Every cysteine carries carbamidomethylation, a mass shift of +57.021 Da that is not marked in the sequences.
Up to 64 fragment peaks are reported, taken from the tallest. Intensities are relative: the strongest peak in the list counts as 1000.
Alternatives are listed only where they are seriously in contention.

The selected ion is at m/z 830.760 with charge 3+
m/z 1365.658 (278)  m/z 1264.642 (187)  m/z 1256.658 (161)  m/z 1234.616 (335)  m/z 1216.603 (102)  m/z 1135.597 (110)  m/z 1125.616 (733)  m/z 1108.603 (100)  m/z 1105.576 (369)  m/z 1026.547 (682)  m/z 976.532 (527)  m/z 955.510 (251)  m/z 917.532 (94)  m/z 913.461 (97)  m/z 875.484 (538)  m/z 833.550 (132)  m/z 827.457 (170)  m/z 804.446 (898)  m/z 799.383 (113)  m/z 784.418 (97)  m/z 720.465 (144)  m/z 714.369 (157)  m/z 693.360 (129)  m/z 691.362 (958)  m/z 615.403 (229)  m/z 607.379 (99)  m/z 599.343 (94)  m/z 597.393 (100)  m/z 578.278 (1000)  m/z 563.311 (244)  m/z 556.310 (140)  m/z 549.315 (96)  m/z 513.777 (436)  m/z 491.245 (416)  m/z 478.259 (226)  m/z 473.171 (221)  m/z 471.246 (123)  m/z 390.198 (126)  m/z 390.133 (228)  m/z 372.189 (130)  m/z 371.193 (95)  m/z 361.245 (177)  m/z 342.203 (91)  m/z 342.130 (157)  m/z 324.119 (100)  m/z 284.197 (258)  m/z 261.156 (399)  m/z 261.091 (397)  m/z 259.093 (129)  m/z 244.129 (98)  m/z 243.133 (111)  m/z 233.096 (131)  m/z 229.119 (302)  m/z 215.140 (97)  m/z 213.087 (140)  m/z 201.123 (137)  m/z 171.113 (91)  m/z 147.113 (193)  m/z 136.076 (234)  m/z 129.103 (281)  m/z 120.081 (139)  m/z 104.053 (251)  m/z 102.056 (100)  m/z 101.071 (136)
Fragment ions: {"immonium Q": 101.071, "immonium E": 102.056, "immonium M": 104.053, "y1-H2O": 129.103, "y1": 147.113, "internal AV": 171.113, "a2": 201.123, "internal IE-CO": 215.140, "b2": 229.119, "internal ME-CO": 233.096, "internal IE": 243.133, "y2-NH3": 244.129, "internal EE": 259.093, "internal ME": 261.091, "y2": 261.156, "b3": 342.203, "y3-H2O": 372.189, "internal MEE": 390.133, "y3": 390.198, "b4": 471.246, "b8^2": 478.259, "y4": 491.245, "b9^2": 513.777, "b10^2": 563.311, "y5": 578.278, "b5": 599.343, "y6": 691.362, "b12^2": 693.360, "b6": 714.369, "y7": 804.446, "b7": 827.457, "y8": 875.484, "b8": 955.510, "y9": 976.532, "b9": 1026.547, "y10": 1105.576, "b10": 1125.616, "y11-H2O": 1216.603, "y11": 1234.616, "b11": 1256.658, "y12": 1365.658}
Rank 1: IDIEKDIQAVMEETAILSTENK 99%
Mods: none
Backbone bonds with an ion: 20 of 21
Protein's organism: Homo sapiens
Precursor neutral mass: 2489.258 Da
Order not fixed by the main ion series: I1-D2

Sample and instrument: Species sampled: Homo sapiens. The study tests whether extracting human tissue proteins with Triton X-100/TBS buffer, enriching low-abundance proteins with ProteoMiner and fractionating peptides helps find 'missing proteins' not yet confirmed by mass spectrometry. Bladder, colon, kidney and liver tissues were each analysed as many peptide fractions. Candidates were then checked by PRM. The enzyme used for digestion was trypsin. Fragmentation = HCD.